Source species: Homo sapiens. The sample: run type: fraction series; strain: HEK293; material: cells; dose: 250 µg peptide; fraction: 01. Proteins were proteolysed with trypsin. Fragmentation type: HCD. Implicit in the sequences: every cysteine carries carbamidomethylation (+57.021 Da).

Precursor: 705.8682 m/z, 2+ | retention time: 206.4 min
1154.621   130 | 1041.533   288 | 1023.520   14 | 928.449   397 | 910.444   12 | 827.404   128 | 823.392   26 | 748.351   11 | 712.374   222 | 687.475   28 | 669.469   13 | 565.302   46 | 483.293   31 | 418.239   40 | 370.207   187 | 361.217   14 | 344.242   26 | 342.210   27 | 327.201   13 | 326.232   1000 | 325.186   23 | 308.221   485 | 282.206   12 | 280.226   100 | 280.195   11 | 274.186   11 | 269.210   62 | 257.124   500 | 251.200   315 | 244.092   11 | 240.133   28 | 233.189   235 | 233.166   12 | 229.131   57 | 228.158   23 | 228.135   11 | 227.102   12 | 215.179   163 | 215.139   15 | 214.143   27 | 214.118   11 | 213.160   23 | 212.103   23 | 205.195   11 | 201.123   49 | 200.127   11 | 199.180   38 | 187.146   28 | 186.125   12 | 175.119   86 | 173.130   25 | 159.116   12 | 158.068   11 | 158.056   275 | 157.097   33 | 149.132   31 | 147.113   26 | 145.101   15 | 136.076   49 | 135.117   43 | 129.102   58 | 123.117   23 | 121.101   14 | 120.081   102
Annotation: 175.119: y1, 274.186: y2, 361.217: y3, 418.239: y4, 565.302: y5, 712.374: y6, 827.404: y7, 928.449: y8, 1041.533: y9, 1154.621: y10, 158.056: b1, 257.124: b2, 370.207: b3, 483.293: b4, 910.444: y8-H2O, 1023.520: y9-H2O, 229.131: a2, 342.210: a3, 187.146: IT-CO internal, 213.160: VL internal, 215.139: IT internal, 120.081: immonium F
Match: (carb)-NVLITDFFGSVR (very high, 99%)
PTMs: carbamylation on the N-terminus; Formula: C64H99N17O19; Calculated mass: 1409.7303 Da; Precursor mass error: -6.0 ppm; Share of listed intensity explained: 46%; Bonds covered: 11 of 11; From protein: GPI-anchor transamidase (PIGK, Q92643); Position in protein: 297-308; Taxon: Homo sapiens; Observed mass: 1409.722 Da